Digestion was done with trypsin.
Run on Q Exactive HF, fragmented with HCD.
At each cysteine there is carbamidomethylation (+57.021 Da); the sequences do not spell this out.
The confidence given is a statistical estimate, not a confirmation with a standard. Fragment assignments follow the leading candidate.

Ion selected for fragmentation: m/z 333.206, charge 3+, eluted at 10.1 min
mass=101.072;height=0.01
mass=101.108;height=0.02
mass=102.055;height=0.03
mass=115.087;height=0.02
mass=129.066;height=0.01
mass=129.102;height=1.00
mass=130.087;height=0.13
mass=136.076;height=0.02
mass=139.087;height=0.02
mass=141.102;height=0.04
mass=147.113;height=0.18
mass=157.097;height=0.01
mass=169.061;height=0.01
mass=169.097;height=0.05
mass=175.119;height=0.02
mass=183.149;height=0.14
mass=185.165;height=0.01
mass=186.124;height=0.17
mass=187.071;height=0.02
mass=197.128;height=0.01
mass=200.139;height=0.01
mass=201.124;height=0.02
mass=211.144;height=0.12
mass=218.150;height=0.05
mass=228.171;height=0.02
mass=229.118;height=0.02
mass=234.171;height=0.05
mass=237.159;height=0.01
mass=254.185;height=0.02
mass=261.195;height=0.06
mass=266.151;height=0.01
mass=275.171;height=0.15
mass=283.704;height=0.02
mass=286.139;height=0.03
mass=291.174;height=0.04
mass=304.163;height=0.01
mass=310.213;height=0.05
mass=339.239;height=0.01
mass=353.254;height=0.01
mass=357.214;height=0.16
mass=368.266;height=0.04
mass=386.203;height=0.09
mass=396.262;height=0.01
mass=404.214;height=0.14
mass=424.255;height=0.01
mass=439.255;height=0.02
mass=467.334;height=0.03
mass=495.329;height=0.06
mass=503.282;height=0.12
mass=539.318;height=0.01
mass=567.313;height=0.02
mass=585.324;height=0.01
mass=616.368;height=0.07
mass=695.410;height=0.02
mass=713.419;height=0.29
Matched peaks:
ion	m/z
y1+ +K	147.113
y2+ +A	218.150
y3+ +G	275.171
y4+ +E	404.214
y5+ +V	503.282
y6+ +L	616.368
y7+ +P	713.419
y7++	357.214
b2+ +VG	157.097
b5+ +KPL	495.329
y1-NH3+	130.087
y2-H2O+	200.139
y2-NH3+	201.124
y4-H2O+	386.203
y7-H2O+	695.410
b2-H2O+	139.087
a2+	129.102
a5+	467.334
internal GA-CO	101.072
internal GA	129.066
internal EG-H2O	169.061
internal PL-CO	183.149
internal GK	186.124
internal EG	187.071
internal PL	211.144
internal VE	229.118
internal VEG	286.139
internal PLV	310.213
internal KPL	339.239
internal GKPL	396.262
internal PLVE	439.255
internal PLVEGA	567.313
immonium K	101.108
immonium E	102.055
Suggested sequence: VGKPLVEGAK
Reliability: very strong
Modifications: none
Elemental formula: C45H80N12O13
Intensity explained: 87%
Neutral mass: 996.596 Da
Residues the ladder does not order: V1-G2